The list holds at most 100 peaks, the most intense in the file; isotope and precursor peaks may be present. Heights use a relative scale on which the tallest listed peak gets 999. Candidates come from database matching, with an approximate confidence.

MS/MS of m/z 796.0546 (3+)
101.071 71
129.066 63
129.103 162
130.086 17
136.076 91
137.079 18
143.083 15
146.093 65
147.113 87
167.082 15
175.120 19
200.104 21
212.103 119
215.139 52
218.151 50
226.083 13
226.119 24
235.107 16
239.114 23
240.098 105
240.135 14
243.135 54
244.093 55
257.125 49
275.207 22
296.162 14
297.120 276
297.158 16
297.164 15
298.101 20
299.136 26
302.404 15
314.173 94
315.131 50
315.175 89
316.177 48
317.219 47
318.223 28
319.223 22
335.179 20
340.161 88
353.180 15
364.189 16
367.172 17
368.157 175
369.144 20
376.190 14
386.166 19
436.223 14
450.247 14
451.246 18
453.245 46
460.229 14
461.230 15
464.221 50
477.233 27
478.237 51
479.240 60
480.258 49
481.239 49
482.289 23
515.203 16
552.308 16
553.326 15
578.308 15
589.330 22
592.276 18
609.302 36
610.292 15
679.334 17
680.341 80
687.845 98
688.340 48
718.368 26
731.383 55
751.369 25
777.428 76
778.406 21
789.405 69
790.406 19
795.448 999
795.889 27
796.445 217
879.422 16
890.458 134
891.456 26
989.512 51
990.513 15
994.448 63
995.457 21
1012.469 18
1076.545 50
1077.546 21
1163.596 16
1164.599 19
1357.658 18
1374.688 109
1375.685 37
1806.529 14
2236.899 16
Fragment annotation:
m/z 147.113: y1 +K
m/z 275.207: y2 +K
m/z 589.330: y5 +NAE
m/z 718.368: y6 +E
m/z 789.405: y7 +A
m/z 890.458: y8 +T
m/z 989.512: y9 +V
m/z 1076.545: y10 +S
m/z 1163.596: y11 +S
m/z 1374.688: y13 +PN
m/z 687.845: y13++
m/z 257.125: b2 +QQ
m/z 1012.469: b10
m/z 129.103: y1-H2O
m/z 130.086: y1-NH3
m/z 1357.658: y13-NH3
m/z 679.334: y13-NH3++
m/z 239.114: b2-H2O
m/z 240.098: b2-NH3
m/z 297.120: b3-NH3
m/z 367.172: b4-H2O
m/z 368.157: b4-NH3
m/z 480.258: b5-H2O
m/z 481.239: b5-NH3
m/z 609.302: b6-H2O
m/z 610.292: b6-NH3
m/z 680.341: b7-H2O
m/z 751.369: b8-H2O
m/z 879.422: b9-H2O
m/z 994.448: b10-H2O
m/z 101.071: a1
m/z 129.066: int GA
m/z 143.083: int AA
m/z 200.104: int AQ
m/z 212.103: int PN
m/z 215.139: int IE-CO
m/z 243.135: int IE
m/z 244.093: int QD
m/z 296.162: int AIE-H2O
m/z 299.136: int PNS
m/z 314.173: int AIE
m/z 315.131: int AQD
m/z 386.166: int AAQD
m/z 790.406: y7 M+1
m/z 891.456: y8 M+1
m/z 990.513: y9 M+1
m/z 995.457: b10-H2O M+1
m/z 1077.546: y10 M+1
m/z 1164.599: y11 M+1
m/z 1375.685: y13 M+1
Leading candidate: QQGAIEAAQDPNSSVTAENAEKK (prob. 99%)
Mods: none; Precursor mass error: +0.5 ppm; Bond coverage: 11 of 22; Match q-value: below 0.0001; Protein: Transmembrane protein (NCU03263, Q7SEG5); Position in protein: 12-34; Organism: Neurospora crassa; Observed mass: 2385.142 Da; Order not shown by the fragments: G3-D10, P11-N12, N19-E21

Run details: The material is from Neurospora crassa. Conditions of this sample: strain: FGSC 2489; genotype: wild type; medium: Vogel's salts, pre-grown on 2% sucrose; treatment: D-galacturonic acid + L-rhamnose; dose: 1 mM each; time: 2 minute. Digestion was done with trypsin. Instrument for these spectra: Q Exactive.